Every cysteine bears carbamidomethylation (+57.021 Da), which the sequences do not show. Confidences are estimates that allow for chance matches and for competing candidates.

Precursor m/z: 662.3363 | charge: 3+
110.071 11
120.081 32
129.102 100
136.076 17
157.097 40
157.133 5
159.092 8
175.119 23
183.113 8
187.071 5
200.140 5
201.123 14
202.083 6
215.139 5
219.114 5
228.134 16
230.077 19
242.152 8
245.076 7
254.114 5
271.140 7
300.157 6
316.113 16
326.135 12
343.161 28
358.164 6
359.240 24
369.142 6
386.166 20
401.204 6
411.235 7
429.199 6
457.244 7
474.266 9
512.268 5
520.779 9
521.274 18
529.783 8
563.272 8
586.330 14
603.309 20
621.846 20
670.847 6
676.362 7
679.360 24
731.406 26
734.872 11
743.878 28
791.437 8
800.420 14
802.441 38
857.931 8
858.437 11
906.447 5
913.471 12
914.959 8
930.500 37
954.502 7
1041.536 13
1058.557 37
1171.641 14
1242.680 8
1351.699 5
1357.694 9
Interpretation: (+43.01)-LNDLEDALQQAKEDLAR
Match confidence: 0.80
Alternative assignments: none
Observed mass: 1983.987 Da
Assigned peaks:
110.071 11 n/a
120.081 32 n/a
129.102 100 a1
136.076 17 n/a
157.097 40 b1
157.133 5 n/a
159.092 8 n/a
175.119 23 y1
183.113 8 n/a
187.071 5 internal DA
200.140 5 internal AK
201.123 14 n/a
202.083 6 internal ND-CO
215.139 5 n/a
219.114 5 n/a
228.134 16 n/a
230.077 19 internal ND
242.152 8 internal LQ
245.076 7 internal ED
254.114 5 b2-NH3
271.140 7 b2
300.157 6 internal DAL
316.113 16 internal EDA
326.135 12 n/a
343.161 28 internal NDL
358.164 6 n/a
359.240 24 y3
369.142 6 b3-NH3
386.166 20 b3
401.204 6 n/a
411.235 7 n/a
429.199 6 internal LEDA
457.244 7 y4-NH3
474.266 9 y4
512.268 5 n/a
520.779 9 y9-H2O²⁺
521.274 18 y9-NH3²⁺
529.783 8 y9²⁺
563.272 8 n/a
586.330 14 y10²⁺
603.309 20 y5
621.846 20 y11²⁺
670.847 6 y12-NH3²⁺
676.362 7 n/a
679.360 24 y12²⁺
731.406 26 y6
734.872 11 y13-H2O²⁺
743.878 28 y13²⁺
791.437 8 n/a
800.420 14 y14²⁺
802.441 38 y7
857.931 8 y15²⁺
858.437 11 y15²⁺ isotope
906.447 5 y16-NH3²⁺
913.471 12 y8-NH3
914.959 8 y16²⁺
930.500 37 y8
954.502 7 n/a
1041.536 13 y9-NH3
1058.557 37 y9
1171.641 14 y10
1242.680 8 y11
1351.699 5 n/a
1357.694 9 y12

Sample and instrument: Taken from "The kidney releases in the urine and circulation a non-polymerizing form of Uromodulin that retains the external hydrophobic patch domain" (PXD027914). Sample organism: Homo sapiens. Recorded for this sample: material: urine; method: Orbitrap Exploris 480, FAIMS 3 compensation voltages, 180 min gradient. Digestion was done with trypsin. The data were collected using HCD fragmentation.